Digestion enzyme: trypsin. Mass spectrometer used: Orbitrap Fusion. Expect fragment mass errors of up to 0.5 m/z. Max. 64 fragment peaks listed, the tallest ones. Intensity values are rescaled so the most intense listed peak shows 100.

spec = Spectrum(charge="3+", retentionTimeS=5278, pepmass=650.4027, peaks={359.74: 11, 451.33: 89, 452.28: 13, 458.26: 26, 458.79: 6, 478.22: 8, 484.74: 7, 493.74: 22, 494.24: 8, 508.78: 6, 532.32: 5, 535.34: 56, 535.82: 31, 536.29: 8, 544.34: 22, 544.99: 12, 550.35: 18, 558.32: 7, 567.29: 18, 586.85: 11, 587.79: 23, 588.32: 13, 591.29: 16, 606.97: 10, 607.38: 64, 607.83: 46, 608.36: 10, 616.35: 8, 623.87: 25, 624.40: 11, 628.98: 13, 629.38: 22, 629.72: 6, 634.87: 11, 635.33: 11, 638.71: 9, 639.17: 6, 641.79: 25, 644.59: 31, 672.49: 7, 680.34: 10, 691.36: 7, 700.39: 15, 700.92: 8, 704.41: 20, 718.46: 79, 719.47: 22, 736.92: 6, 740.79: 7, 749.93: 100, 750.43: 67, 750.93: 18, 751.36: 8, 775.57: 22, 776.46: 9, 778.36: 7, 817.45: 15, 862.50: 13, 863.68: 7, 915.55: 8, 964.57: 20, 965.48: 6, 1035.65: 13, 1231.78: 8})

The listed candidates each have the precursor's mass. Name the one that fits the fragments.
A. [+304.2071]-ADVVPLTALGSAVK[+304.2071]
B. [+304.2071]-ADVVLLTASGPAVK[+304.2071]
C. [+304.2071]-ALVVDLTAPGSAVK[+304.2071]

Answer: B, [+304.2071]-ADVVLLTASGPAVK[+304.2071].

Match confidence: 99%
Identified fragments: 451.33 y1 | 550.35 y2 | 718.46 y4 | 359.74 y4++ | 775.57 y5 | 862.50 y6 | 680.34 y11++ | 915.55 b6 | 544.34 b8++ | 587.79 b9++ | 1231.78 b10 | 616.35 b10++ | 749.93 b13++ | 532.32 y2-H2O | 535.34 b8-H2O++ | 607.38 b10-H2O++ | 691.36 b12-H2O++ | 458.26 y7-H2O++ or b6++ | 700.39 b12++ or y4-H2O | 644.59 precursor-H2O+++ | 452.28 y1 iso1 | 719.47 y4 iso1 | 776.46 y5 iso1 | 863.68 y6 iso1